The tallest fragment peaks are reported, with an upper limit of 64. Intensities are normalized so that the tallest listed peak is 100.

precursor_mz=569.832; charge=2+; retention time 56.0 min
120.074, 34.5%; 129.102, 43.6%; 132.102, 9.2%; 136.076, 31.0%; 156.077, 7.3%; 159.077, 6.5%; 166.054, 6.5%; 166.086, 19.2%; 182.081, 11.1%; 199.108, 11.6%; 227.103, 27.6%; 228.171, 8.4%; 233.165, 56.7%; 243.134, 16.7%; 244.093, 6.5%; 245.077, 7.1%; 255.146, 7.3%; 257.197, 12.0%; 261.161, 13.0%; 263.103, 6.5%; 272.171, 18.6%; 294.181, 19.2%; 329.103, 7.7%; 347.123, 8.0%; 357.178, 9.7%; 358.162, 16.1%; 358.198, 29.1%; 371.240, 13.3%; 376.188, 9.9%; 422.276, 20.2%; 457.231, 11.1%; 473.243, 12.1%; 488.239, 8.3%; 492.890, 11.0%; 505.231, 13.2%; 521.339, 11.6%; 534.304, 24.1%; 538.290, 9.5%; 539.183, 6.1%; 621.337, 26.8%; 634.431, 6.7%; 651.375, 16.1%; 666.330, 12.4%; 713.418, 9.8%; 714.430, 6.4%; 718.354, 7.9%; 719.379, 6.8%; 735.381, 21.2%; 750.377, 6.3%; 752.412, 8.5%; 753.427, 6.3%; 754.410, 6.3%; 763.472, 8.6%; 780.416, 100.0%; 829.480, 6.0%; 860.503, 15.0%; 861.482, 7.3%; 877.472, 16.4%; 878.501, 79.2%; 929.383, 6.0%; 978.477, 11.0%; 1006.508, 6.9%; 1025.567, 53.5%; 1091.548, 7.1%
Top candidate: LFDELVKKF, probability 99%
Modifications: none
Chemical formula: C56H87N11O14
Calculated monoisotopic mass: 1137.6434 Da
Explained intensity: 33%
Backbone bonds with an ion: 8 of 8
From protein: Adenosine kinase (ADK, P55263)
Position in protein: 65-73
Neutral mass: 1137.649 Da
Residues the ladder does not order: none
Annotated peaks: 166.086 (y1), 294.181 (y2), 422.276 (y3), 521.339 (y4), 634.431 (y5), 763.472 (y6), 878.501 (y7), 1025.567 (y8), 261.161 (b2), 376.188 (b3), 505.231 (b4), 861.482 (y7-17), 233.165 (a2), 358.162 (DEL internal), 457.231 (DELV internal)

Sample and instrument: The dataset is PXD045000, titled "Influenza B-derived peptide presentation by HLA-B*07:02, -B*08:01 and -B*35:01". Biological source: Homo sapiens. The study identifies influenza B virus peptides presented by HLA-B*07:02, -B*08:01 and -B*35:01, using C1R B-lymphoblastoid cells transfected with each allele, infected with influenza B or left uninfected, and profiling HLA class I immunopeptidomes. This deposit holds the uninfected C1R.B*07:02 and C1R.B*35:01 samples, each split into 9 peptide fraction pools. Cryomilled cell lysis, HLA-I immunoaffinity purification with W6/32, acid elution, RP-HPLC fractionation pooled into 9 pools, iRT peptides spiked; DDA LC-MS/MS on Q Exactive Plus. Experimental condition: strain: C1R.B*35:01; material: B-lymphoblastoid cells; genotype: transfected with HLA-B*35:01; treatment: uninfected; extract: HLA class I peptides immunopurified with W6/32 antibody; fraction: pool 9. Sample preparation did not include digestion with a protease.